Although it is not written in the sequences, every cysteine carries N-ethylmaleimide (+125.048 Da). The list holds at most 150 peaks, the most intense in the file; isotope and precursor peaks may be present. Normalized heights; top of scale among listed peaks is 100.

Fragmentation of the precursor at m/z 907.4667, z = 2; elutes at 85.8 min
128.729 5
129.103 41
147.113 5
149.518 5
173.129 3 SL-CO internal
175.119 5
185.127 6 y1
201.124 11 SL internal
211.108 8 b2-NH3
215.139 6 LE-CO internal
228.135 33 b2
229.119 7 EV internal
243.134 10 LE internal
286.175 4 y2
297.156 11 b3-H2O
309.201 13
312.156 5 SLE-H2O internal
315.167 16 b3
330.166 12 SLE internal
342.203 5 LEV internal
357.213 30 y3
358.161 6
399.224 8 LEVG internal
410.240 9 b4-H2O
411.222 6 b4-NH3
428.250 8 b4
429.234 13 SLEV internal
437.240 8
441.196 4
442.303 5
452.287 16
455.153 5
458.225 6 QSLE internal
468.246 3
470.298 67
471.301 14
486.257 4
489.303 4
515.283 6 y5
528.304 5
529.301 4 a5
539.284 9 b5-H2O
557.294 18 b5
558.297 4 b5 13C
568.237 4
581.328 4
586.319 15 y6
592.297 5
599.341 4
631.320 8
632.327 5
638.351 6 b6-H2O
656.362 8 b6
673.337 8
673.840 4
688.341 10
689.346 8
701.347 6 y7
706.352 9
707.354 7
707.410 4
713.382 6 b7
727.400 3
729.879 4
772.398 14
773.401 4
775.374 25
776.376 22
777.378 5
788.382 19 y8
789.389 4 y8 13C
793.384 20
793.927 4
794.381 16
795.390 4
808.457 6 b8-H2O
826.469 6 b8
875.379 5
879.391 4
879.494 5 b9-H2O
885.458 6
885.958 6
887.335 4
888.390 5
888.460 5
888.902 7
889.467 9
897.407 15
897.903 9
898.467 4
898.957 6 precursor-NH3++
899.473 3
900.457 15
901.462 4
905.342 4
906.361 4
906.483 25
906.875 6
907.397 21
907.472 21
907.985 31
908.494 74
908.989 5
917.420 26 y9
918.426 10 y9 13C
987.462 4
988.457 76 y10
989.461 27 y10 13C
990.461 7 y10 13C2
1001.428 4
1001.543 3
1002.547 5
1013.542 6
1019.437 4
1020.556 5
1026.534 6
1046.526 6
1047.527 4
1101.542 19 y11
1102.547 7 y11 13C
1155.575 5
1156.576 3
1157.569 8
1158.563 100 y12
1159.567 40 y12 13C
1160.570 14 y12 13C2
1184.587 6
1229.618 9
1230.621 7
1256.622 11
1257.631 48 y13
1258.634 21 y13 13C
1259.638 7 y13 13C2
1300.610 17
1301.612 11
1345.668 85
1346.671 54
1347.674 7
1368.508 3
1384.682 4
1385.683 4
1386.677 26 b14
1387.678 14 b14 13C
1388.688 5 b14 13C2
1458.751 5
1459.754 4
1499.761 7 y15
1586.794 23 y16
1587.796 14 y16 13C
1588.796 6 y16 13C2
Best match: VQSLEVGIAESDASAATR[Label:13C(6)15N(4)]
Confidence in the match: 99%
Other contenders: nothing close
Modified residues: a heavy SILAC label on R18
Formula: C68[13C]6H126N18[15N]4O30
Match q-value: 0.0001
Species: Drosophila melanogaster

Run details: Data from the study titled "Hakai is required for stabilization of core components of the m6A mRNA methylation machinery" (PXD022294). Taxonomy: Drosophila melanogaster. Protease for the digest: trypsin. The peptide ions were fragmented by HCD; the mass spectrometer was Q Exactive Plus.